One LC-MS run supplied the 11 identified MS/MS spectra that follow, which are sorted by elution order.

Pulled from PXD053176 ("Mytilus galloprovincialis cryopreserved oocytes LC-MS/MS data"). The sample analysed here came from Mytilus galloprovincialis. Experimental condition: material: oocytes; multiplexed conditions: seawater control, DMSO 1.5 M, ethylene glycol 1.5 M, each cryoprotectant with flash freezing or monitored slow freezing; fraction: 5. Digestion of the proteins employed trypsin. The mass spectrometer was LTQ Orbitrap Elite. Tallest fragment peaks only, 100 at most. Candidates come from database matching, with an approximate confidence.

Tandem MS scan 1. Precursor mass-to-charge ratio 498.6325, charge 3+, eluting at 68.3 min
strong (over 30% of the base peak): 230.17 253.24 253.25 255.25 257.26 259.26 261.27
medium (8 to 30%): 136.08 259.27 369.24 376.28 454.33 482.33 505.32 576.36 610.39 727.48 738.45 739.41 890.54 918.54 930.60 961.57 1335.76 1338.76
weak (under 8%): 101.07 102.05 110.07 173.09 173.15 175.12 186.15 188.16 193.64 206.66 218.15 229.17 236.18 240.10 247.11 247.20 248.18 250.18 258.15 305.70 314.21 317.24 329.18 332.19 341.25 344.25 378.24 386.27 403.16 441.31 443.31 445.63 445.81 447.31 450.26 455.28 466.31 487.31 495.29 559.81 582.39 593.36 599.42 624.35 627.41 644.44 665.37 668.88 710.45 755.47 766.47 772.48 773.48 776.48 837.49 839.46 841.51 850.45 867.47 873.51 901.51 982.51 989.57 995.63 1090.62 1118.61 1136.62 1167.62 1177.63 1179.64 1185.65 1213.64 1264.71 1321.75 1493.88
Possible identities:
- [TMT6plex]-RLQQYAEK[TMT6plex] [confident, 99%]
Ions assigned: whole tag = 230.17, y3 = 576.36, Y immonium = 136.08, b3-17 = 610.39, a5 = 890.54, y1 = 376.28, y2 = 505.32, a4 = 727.48, b2-17 = 482.33, y4 = 739.41, a6 = 961.57, b5 = 918.54, b4-17 = 738.45, Q immonium = 101.07, b3 = 627.41, precursor = 1493.88, a3 = 599.42, y7-18 = 1090.62, b4 = 755.47, b7 = 1118.61, b1^2 = 193.64, y2-18 = 487.31, b4^2 = 378.24, b3^2 = 314.21, b1 = 386.27, b6 = 989.57, b5-17 = 901.51, y5 = 867.47, b6^2 = 495.29, y5-17 = 850.45, b2^2 = 250.18, E immonium = 102.05, b3-17^2 = 305.70, b7^2 = 559.81

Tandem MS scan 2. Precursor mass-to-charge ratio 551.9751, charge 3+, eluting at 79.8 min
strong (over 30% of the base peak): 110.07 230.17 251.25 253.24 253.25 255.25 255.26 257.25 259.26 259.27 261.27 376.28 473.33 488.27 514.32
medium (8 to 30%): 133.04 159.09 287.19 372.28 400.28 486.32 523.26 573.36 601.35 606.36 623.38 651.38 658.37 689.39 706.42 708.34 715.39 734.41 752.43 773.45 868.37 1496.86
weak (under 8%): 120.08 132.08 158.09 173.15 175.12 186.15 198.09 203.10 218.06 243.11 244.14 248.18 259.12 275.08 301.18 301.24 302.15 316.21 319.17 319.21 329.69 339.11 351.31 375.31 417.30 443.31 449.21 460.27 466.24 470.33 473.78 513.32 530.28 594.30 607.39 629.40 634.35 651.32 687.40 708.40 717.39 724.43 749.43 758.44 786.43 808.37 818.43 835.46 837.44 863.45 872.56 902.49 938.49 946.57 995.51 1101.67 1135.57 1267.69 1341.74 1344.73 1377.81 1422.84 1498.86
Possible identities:
- [TMT6plex]-GINHTEGGWPK[TMT6plex] [confident, 99%]
Ions assigned: b3 = 514.32, y2 = 473.33, H immonium = 110.07, whole tag = 230.17, y1 = 376.28, b4 = 651.38, W immonium = 159.09, a4 = 623.38, a3 = 486.32, b2 = 400.28, b5-18 = 734.41, a2 = 372.28, b5 = 752.43, b1 = 287.19, y5 = 773.45, a5 = 724.43, b4-17 = 634.35, b7 = 938.49, b8 = 995.51, y6 = 902.49, b6-18 = 863.45, int(INHT) = 466.24

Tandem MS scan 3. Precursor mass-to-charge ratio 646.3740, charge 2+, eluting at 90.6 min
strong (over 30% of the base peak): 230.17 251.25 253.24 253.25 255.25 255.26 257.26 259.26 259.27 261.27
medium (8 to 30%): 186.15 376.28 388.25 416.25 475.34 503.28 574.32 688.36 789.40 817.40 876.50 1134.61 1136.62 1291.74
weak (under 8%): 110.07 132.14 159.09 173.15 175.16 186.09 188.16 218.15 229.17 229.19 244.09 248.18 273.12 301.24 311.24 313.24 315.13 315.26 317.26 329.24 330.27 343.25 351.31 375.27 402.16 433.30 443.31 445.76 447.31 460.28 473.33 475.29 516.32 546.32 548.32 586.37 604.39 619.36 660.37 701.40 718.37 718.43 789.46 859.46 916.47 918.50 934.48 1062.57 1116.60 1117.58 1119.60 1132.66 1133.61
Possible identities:
- [TMT6plex]-WSANEVK[TMT6plex] [probable, 90%]
Ions assigned: whole tag = 230.17, y1 = 376.28, precursor = 1291.74, b5 = 817.40, b1 = 416.25, a1 = 388.25, y6 = 876.50, y2 = 475.34, b3 = 574.32, b2 = 503.28, b4 = 688.36, a5 = 789.40, y4 = 718.43, y5 = 789.46, b6 = 916.47, a3 = 546.32, y3 = 604.39, a4 = 660.37, W immonium = 159.09, a2 = 475.29, y4-17 = 701.40, y3-18 = 586.37

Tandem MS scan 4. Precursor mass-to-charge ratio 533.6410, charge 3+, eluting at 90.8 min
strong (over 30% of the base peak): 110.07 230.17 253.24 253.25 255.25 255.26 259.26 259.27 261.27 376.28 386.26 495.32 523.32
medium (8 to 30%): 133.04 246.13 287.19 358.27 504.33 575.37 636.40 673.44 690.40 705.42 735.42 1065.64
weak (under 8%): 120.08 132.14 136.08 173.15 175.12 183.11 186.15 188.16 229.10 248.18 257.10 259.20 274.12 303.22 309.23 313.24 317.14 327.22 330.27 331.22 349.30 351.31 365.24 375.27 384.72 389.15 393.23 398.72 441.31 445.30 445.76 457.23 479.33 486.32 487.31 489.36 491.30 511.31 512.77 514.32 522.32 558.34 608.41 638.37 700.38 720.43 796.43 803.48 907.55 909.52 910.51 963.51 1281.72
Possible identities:
- [TMT6plex]-GVHIC[Carbamidomethyl]LDAQK[TMT6plex] [confident, 99%]
Ions assigned: b3 = 523.32, whole tag = 230.17, b2 = 386.26, a3 = 495.32, H immonium = 110.07, y1 = 376.28, a2 = 358.27, y4 = 690.40, y3 = 575.37, b1 = 287.19, y2 = 504.33, b4 = 636.40, int(IC[Carbamidomethyl]-28) = 246.13, C(cam) immonium = 133.04, y5 = 803.48, a4 = 608.41, y6 = 963.51, int(IC[Carbamidomethyl]) = 274.12, y2-17 = 487.31, int(C[Carbamidomethyl]LD) = 389.15, b5^2 = 398.72, b6 = 909.52, b7^2 = 512.77, a1 = 259.20, b5 = 796.43, y3-17 = 558.34, y2-18 = 486.32

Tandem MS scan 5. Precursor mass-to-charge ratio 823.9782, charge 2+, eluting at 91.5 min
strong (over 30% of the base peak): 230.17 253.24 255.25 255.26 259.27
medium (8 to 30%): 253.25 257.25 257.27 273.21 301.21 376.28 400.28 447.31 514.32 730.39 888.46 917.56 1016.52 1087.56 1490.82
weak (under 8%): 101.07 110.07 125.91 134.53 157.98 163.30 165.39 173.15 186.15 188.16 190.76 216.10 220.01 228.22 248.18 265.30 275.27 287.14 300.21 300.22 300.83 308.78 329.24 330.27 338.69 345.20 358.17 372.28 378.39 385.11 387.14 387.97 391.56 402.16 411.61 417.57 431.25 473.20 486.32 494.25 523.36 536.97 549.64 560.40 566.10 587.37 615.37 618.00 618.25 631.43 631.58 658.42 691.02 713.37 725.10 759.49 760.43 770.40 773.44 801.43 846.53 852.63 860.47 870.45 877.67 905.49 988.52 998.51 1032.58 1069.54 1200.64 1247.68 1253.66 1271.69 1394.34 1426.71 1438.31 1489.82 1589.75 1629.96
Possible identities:
- [TMT6plex]-AVNTDASQALAK[TMT6plex] [confident, 99%]
Ions assigned: whole tag = 230.17, b1 = 301.21, b5 = 730.39, y1 = 376.28, a1 = 273.21, y2 = 447.31, b2 = 400.28, b9 = 1087.56, b8 = 1016.52, b7 = 888.46, b3 = 514.32, y7 = 917.56, y4 = 631.43, b6 = 801.43, a2 = 372.28, y6 = 846.53, y3 = 560.40, b11 = 1271.69, b10 = 1200.64, a8 = 988.52, b4 = 615.37, y10 = 1247.68, y5 = 759.49, b7-18 = 870.45, b9-18 = 1069.54, a6 = 773.44, int(ASQ) = 287.14, b5-17 = 713.37, b8-18 = 998.51, a3 = 486.32, int(NTDA) = 402.16, Q immonium = 101.07, y8 = 1032.58, b11-18 = 1253.66, int(ASQA) = 358.17, a7 = 860.47, a4 = 587.37

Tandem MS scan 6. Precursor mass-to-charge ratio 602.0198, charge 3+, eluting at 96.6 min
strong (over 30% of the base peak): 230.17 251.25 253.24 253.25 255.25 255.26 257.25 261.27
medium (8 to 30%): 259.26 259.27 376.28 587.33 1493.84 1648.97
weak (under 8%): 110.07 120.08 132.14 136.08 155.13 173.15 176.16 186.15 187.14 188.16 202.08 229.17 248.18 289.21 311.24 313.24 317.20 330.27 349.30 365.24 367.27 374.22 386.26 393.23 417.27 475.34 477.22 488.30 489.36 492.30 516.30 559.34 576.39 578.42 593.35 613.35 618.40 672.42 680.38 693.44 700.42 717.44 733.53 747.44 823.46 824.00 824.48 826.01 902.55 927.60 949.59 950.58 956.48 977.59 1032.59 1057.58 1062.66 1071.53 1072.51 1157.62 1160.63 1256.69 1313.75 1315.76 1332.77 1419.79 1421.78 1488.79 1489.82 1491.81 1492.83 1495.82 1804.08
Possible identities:
- [TMT6plex]-YVTSFEDK[TMT6plex]K[TMT6plex] [probable, 90%]
Ions assigned: whole tag = 230.17, y1 = 376.28, b1 = 393.23, a1 = 365.24, Y immonium = 136.08, b7 = 1071.53, b2 = 492.30, F immonium = 120.08, b3 = 593.35, y2^2 = 367.27, b4 = 680.38, y2 = 733.53, b6 = 956.48, y4 = 977.59

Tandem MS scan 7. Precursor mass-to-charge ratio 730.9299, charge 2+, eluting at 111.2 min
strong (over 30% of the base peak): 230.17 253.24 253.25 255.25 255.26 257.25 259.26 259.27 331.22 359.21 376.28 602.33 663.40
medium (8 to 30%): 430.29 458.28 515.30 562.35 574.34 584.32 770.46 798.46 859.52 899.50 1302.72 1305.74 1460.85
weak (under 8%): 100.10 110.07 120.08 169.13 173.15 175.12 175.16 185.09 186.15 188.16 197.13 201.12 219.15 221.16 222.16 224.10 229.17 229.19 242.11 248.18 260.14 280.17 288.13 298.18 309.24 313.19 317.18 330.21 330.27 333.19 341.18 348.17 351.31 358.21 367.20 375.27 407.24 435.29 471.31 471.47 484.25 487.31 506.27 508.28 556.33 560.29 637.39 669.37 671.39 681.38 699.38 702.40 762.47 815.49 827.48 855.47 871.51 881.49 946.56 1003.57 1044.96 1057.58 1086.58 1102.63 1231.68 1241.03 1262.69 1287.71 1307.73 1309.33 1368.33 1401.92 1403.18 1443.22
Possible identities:
- [TMT6plex]-EVGSPVTWK[TMT6plex] [confident, 99%]
Ions assigned: whole tag = 230.17, b1 = 359.21, b4 = 602.33, a1 = 331.22, y3 = 663.40, y1 = 376.28, a4 = 574.34, y2 = 562.35, y5 = 859.52, b3 = 515.30, b2 = 458.28, precursor = 1460.85, b6 = 798.46, a2 = 430.29, b7 = 899.50, a6 = 770.46, b4-18 = 584.32, int(PVT) = 298.18, y7 = 1003.57, a7 = 871.51, int(PVT-18) = 280.17, y6 = 946.56, b7-18 = 881.49, b5 = 699.38, b5-18 = 681.38, y4 = 762.47, a3 = 487.31, int(VGSP) = 341.18, int(GSP-18) = 224.10, int(PVTW) = 484.25, a5 = 671.39, int(GSP) = 242.11

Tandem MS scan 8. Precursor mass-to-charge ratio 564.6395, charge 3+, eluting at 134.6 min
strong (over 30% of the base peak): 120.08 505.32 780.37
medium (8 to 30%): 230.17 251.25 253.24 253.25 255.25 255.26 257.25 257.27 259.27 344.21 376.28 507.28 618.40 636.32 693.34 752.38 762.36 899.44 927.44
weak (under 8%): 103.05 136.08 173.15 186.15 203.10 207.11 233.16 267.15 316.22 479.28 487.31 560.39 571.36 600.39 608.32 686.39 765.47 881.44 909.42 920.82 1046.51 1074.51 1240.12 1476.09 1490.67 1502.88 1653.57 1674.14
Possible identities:
- [TMT6plex]-NYEGSFFLEK[TMT6plex] [confident, 99%]
Ions assigned: F immonium = 120.08, y2 = 505.32, b5 = 780.37, y3 = 618.40, y1 = 376.28, a5 = 752.38, b4 = 693.34, whole tag = 230.17, b5-18 = 762.36, b3 = 636.32, a6 = 899.44, b2 = 507.28, b1 = 344.21, b6 = 927.44, y4 = 765.47, y2-18 = 487.31, a2 = 479.28, b7 = 1074.51, a3 = 608.32, a7 = 1046.51, b6-18 = 909.42, Y immonium = 136.08, a1 = 316.22, y3-18 = 600.39

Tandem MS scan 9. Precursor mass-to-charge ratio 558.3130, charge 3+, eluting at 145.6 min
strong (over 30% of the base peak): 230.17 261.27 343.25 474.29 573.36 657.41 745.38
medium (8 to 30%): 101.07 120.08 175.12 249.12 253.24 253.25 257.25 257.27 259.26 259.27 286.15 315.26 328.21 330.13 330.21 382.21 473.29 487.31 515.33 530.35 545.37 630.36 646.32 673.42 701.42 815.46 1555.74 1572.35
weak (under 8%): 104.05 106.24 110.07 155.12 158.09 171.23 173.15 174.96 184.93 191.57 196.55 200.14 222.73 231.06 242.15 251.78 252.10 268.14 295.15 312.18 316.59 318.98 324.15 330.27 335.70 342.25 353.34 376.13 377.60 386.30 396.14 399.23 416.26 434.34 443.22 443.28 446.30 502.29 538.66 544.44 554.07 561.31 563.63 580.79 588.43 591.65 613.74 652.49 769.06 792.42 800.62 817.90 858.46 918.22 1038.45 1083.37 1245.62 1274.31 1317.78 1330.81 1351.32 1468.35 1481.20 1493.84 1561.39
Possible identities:
- [TMT6plex]-IMVQNIDDVLQR [confident, 99%]
Ions assigned: b2 = 474.29, whole tag = 230.17, b3 = 573.36, b1 = 343.25, y6 = 745.38, y4 = 515.33, y1 = 175.12, b4 = 701.42, y5 = 630.36, b5 = 815.46, y2-17 = 286.15, a1 = 315.26, int(DDV) = 330.13, a4 = 673.42, Q immonium = 101.07, a3 = 545.37, y3 = 416.26, y7 = 858.46, int(IDDV) = 443.22, a2 = 446.30, y1-17 = 158.09, M immonium = 104.05, y3-17 = 399.23

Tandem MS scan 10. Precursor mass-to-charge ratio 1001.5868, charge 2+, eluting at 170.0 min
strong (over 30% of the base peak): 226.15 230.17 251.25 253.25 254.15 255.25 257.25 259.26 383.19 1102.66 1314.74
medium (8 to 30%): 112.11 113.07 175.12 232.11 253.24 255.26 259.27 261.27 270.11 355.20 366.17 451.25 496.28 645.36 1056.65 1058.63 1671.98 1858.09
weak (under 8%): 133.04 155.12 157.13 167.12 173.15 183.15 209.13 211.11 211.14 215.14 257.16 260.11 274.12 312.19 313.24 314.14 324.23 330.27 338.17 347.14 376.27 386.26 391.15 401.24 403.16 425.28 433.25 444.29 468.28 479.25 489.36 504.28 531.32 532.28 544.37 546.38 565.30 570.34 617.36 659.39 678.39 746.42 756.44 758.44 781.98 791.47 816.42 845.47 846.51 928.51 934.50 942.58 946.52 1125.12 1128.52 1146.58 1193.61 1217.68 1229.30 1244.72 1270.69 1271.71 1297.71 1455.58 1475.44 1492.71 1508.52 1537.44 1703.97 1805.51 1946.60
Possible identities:
- [TMT6plex]-GNMLLSTPILEDIK[TMT6plex] [probable, 90%]
Ions assigned: whole tag = 230.17, b4 = 645.36, y7 = 1056.65, b5 = 758.44, y1 = 376.27, a3 = 504.28, b3 = 532.28, a4 = 617.36, y2 = 489.36, b6 = 845.47, b2 = 401.24, b7 = 946.52, b7-18 = 928.51, y8-18^2 = 570.34, y5 = 846.51, y9 = 1244.72, y6-17 = 942.58

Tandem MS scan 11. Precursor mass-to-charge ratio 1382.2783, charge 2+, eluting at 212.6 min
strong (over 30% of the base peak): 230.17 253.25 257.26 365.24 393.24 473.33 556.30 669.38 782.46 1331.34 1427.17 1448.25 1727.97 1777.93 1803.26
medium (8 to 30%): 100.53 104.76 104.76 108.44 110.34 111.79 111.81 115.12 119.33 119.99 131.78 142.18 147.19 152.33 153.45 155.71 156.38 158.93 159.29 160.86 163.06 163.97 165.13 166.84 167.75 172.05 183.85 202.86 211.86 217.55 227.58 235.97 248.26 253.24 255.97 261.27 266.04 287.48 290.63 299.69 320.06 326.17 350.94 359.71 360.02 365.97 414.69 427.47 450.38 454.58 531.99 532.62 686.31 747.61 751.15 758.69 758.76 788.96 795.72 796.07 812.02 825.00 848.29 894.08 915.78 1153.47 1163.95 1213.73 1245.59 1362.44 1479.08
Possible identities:
- [TMT6plex]-YYILPDSLPLDTLLIDDTPK[TMT6plex] [probable, 90%]
Ions assigned: whole tag = 230.17, b2 = 556.30, b3 = 669.38, y2 = 473.33, b1 = 393.24, b4 = 782.46, a1 = 365.24